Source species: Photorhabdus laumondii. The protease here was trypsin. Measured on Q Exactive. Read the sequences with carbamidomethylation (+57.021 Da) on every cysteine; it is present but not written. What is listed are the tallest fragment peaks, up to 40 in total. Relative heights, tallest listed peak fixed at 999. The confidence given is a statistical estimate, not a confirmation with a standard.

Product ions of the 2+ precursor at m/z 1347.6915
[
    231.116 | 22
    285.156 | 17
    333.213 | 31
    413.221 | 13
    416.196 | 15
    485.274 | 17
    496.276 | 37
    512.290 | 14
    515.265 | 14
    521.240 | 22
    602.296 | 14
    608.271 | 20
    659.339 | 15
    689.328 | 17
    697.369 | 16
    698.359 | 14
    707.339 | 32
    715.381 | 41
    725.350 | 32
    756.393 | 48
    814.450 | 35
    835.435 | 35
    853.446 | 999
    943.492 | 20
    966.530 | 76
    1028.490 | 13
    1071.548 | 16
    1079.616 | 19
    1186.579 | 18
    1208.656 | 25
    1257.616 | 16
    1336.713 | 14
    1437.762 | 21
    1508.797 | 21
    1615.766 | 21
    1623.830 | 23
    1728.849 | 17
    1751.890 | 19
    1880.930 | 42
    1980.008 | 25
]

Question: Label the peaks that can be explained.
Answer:
m/z 231.116: b2
m/z 285.156: int(VGQ)
m/z 333.213: y3
m/z 416.196: int(MVGQ)
m/z 496.276: y4
m/z 515.265: b5
m/z 521.240: int(PPYY)
m/z 602.296: b6
m/z 608.271: int(PPYYS)
m/z 659.339: y5
m/z 697.369: b7-18
m/z 698.359: b7-17
m/z 707.339: int(PPYYSV)
m/z 715.381: b7
m/z 756.393: y6
m/z 814.450: b8
m/z 835.435: y7-18
m/z 853.446: y7
m/z 943.492: b9
m/z 966.530: y8
m/z 1071.548: b10
m/z 1079.616: y9
m/z 1186.579: b11
m/z 1208.656: y10
m/z 1257.616: b12
m/z 1336.713: y11
m/z 1437.762: y12
m/z 1508.797: y13
m/z 1615.766: b15
m/z 1623.830: y14
m/z 1728.849: b16
m/z 1751.890: y15
m/z 1880.930: y16
m/z 1980.008: y17

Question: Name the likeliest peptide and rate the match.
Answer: {"VMVGQSLVEQDATQEIIPPYYSVK": "confident"}